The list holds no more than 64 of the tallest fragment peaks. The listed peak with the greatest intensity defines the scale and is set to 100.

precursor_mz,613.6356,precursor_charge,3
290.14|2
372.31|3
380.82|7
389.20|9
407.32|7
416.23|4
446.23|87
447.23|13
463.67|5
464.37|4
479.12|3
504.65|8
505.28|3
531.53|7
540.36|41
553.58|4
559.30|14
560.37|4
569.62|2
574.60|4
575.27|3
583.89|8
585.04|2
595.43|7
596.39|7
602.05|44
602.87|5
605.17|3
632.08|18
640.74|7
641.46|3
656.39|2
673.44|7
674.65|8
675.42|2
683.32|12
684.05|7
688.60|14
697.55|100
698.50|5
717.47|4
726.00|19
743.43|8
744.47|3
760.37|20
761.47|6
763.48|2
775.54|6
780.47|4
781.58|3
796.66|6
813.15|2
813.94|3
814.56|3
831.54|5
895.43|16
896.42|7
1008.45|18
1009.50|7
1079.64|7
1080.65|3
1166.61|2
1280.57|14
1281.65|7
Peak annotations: y3 +VDR (389.20), y4 +G (446.23), y5 +I (559.30), y6 +N (673.44), y7 +S (760.37), y7++ (380.82), y8 +A (831.54), y8++ (416.23), b7 (780.47), b8 +D (895.43), b9 +L (1008.45), b9++ (504.65), b10 +A (1079.64), b10++ (540.36), b11 +S (1166.61), b11++ (583.89), b12 +N (1280.57), b12++ (640.74), b13++ +I (697.55), b14++ +G (726.00), b15++ +V (775.54), y7-NH3 (743.43), b13-H2O++ (688.60), y5 M+1 (560.37), y7-NH3 M+1 (744.47), b8 M+1 (896.42), b9 M+1 (1009.50), b10 M+1 (1080.65), b12 M+1 (1281.65)
Plausible peptides:
- YPGFSDIDLASNIGVDR | 0.99
Molecular formula: C81H123N21O28
Monoisotopic mass: 1837.8846 Da
Bonds covered: 9 of 16
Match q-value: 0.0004
Neutral mass: 1837.885 Da

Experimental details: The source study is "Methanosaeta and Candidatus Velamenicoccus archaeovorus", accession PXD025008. Recorded for this sample: run type: fraction series; organism: Methanosaeta and Candidatus Velamenicoccus archaeovorus (enrichment culture); material: cells; medium: methanogenic medium with limonene as carbon source; fraction: gel slice 10. Peptides were produced with trypsin as the protease. For these measurements the instrument was LTQ Orbitrap Velos and fragmentation was done by CID. MS2 resolution: low (0.5 m/z tolerance).